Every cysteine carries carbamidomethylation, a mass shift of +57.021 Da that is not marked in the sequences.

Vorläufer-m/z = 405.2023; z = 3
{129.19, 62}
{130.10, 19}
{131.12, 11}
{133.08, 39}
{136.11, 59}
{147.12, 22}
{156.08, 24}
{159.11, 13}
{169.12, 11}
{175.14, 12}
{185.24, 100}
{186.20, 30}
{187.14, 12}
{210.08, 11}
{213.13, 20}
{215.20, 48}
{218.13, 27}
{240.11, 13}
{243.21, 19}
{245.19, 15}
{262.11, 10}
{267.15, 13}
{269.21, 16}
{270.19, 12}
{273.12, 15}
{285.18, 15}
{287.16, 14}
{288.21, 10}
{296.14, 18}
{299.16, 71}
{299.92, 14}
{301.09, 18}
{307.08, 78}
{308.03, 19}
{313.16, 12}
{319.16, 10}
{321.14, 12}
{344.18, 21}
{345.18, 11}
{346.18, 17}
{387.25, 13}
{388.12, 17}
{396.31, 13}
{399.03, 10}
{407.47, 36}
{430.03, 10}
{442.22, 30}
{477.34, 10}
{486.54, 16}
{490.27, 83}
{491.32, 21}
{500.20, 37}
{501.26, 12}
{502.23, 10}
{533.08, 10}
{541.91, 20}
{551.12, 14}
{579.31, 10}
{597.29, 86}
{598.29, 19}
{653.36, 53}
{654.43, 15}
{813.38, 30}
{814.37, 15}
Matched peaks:
y(1) +K 147.12
y(2) +A 218.13
y(3) +K 346.18
y(5) +SG 490.27
y(6) +Y 653.36
y(7) +C 813.38
y(7)++ 407.47
b(2) +IE 243.21
a(2) 215.20
Imm-Y 136.11
y(5) isotope 491.32
y(6) isotope 654.43
y(7) isotope 814.37
Sequences that fit:
#1 IEGTCYSGKAK - 99%
Molecular formula: C51H84N14O18S; Share of listed intensity explained: 29%; Bond coverage: 7 of 10; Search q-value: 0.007; Species: Sus scrofa; Measured neutral mass: 1212.585 Da; Residues whose order the peaks leave open: I1-E2, G3-T4, S7-G8

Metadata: The origin of the sample is Sus scrofa domesticus. The study asks which proteins in seminal plasma extracellular vesicles relate to sperm motility in boars. Eight Duroc boars were split into high and low sperm motility groups (four each), and vesicle proteomes were compared by label-free LC-MS/MS alongside whole-transcriptome sequencing. The sample: strain: Duroc; material: seminal plasma extracellular vesicles; method: nano-LC C18, Orbitrap Fusion Lumos, positive mode, data-dependent acquisition. Peptides were produced with trypsin as the protease. The data were collected using HCD fragmentation. Fragment tolerance: 0.5 m/z.